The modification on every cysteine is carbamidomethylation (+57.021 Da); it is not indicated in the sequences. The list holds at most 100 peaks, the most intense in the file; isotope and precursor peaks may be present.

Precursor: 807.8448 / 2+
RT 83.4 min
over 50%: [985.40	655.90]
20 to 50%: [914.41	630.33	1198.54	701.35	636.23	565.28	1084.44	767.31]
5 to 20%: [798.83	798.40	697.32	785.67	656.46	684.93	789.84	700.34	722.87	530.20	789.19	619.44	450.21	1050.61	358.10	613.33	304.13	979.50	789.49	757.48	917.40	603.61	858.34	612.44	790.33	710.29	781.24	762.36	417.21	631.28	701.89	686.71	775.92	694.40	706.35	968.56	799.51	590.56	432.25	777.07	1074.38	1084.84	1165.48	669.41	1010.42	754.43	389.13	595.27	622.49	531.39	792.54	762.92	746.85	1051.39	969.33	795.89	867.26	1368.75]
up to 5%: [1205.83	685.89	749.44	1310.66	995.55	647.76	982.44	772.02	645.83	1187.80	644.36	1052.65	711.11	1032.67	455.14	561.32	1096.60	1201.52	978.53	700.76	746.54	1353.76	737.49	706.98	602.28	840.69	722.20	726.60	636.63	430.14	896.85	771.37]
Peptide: DMGLNVAM[Oxidation]MADSTSR
Assignment confidence: secure
Modified residues: oxidation on M8; Formula: C62H107N19O25S3; Calculated mass: 1613.6848 Da; Error: -6.0 ppm; Backbone bonds with an ion: 10 of 14; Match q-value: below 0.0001; From protein: H(+)-transporting two-sector ATPase (AB1Y20_014614, A0AB34IDL3); Location: 325-339; Taxon: Prymnesium parvum; Precursor neutral mass: 1613.675 Da
Peaks accounted for: 450.21 y4; 565.28 y5; 636.23 y6; 767.31 y7; 914.41 y8; 985.40 y9; 1084.44 y10; 1198.54 y11; 656.46 y12²⁺; 684.93 y13²⁺; 304.13 b3; 417.21 b4; 630.33 b6; 701.35 b7; 979.50 b9; 1165.48 b11; 432.25 y4-H2O; 749.44 y7-H2O; 613.33 b6-NH3; 389.13 a4; 602.28 a6; 798.83 precursor-H2O²⁺; 631.28 b6+i

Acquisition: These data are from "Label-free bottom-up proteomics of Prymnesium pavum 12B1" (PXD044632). Species of origin: Prymnesium parvum. Recorded for this sample: strain: 12B1; material: lyophilized cell pellet; extract: tryptic peptides (urea/SDS lysate). Protein cleavage by trypsin. Fragment spectra were generated by CID and measured on Orbitrap Fusion. The fragment scans are low resolution (about ±0.5 m/z).